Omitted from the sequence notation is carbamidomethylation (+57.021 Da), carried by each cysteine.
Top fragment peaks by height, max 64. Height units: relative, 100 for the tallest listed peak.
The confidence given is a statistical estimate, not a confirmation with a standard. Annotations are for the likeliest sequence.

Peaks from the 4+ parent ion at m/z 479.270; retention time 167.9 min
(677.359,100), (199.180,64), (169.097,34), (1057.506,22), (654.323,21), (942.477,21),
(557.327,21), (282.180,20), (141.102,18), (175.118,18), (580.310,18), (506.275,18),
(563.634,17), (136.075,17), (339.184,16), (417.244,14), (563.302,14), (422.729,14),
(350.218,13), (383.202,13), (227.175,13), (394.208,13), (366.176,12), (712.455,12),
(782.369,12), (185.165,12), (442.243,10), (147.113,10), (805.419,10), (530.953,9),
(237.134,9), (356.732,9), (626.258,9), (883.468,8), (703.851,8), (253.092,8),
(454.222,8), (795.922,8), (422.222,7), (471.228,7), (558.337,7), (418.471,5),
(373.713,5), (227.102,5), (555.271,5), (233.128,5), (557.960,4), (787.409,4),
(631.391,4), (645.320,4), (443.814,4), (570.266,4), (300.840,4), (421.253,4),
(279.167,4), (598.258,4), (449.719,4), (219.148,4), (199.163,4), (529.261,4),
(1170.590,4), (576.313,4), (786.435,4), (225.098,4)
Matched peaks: {"175.118": "y1", "417.244": "y3", "580.310": "y4", "677.359": "y5", "339.184": "y5++", "805.419": "y6", "942.477": "y7", "1057.506": "y8", "529.261": "y8++", "1170.590": "y9", "654.323": "y10++", "703.851": "y11++", "795.922": "y13++", "530.953": "y13+++", "563.302": "y14+++", "422.729": "y14++++", "227.175": "b2", "787.409": "y6-H2O", "394.208": "y6-H2O++", "645.320": "y10-H2O++", "199.180": "a2", "141.102": "PA-CO internal", "169.097": "PA internal", "225.098": "N(deam)H-CO internal", "237.134": "VH internal", "253.092": "N(deam)H internal", "282.180": "LPA internal", "350.218": "IVH internal", "366.176": "HIN(deam) internal", "421.253": "AIVH internal", "631.391": "PAIVHI internal", "136.075": "imm(Y)", "563.634": "y14+++ isotope"}
Match: LLPAIVHIN(deam)HQPYLER
Probability correct: 0.99
PTMs: deamidation on N9
Formula: C89H140N24O23
Monoisotopic mass: 1913.0523 Da
Share of listed intensity explained: 71%
Protein's organism: Homo sapiens
Neutral mass: 1913.051 Da
Order not shown by the fragments: A4-I5, L14-E15

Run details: The biological material was derived from Homo sapiens. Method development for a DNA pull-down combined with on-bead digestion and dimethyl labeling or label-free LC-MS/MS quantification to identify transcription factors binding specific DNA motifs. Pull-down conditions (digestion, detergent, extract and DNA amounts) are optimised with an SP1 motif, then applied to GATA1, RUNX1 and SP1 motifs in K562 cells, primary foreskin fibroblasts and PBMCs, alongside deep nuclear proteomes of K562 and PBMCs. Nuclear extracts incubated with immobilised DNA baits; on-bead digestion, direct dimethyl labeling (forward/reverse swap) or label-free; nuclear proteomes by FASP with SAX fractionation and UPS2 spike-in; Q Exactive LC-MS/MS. Sample conditions: strain: K562; treatment: none (nuclear proteome); extract: nuclear extract, FASP digest; method: label-free, SAX fractionation; fraction: SAX pH 8. The technique used to fragment the peptides was HCD.